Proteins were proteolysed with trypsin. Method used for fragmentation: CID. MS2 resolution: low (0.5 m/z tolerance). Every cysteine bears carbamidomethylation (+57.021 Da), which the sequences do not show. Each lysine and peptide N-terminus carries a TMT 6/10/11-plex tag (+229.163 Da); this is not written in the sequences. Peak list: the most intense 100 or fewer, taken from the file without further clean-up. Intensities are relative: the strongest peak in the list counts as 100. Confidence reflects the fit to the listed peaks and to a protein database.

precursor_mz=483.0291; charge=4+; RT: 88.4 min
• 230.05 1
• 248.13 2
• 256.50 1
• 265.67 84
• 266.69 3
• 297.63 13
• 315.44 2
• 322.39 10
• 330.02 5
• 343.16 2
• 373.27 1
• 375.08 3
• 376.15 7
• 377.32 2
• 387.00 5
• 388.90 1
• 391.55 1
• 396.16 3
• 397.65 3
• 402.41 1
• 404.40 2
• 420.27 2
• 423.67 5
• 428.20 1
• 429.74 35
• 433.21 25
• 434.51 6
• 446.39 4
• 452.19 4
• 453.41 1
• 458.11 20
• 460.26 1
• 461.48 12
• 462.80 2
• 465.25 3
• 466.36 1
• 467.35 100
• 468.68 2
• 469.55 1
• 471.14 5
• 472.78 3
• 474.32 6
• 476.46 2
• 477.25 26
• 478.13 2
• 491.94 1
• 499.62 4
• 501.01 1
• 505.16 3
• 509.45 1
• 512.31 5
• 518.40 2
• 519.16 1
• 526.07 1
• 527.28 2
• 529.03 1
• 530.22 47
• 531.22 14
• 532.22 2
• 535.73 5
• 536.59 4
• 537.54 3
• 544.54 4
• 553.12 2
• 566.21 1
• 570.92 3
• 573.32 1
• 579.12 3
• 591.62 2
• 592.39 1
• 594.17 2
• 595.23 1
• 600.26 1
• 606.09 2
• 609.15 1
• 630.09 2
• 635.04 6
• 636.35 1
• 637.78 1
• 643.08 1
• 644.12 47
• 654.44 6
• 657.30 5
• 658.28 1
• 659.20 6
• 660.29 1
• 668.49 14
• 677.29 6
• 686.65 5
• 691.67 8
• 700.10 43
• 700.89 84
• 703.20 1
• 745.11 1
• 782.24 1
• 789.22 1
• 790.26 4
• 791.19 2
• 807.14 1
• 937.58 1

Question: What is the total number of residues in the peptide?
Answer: 13 residues long.

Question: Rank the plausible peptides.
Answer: IHNPLEHSELPGK
Confidence: 99%
Lower-ranked matches: none close

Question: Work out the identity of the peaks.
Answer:
y1: 376.15
y2: 433.21
y3: 530.22
y3^2+: 265.67
y4^2+: 322.39
y10^2+: 668.49
b1: 343.16
b3: 594.17
b3^2+: 297.63
b6^2+: 467.35
b7^2+: 535.73
b9^2+: 644.12
b9^3+: 429.74
b10^2+: 700.10
b6-18^2+: 458.11
a2: 452.19
y1 13C: 377.32
y3 13C: 531.22
b3 13C: 595.23

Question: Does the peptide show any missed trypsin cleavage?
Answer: There are none.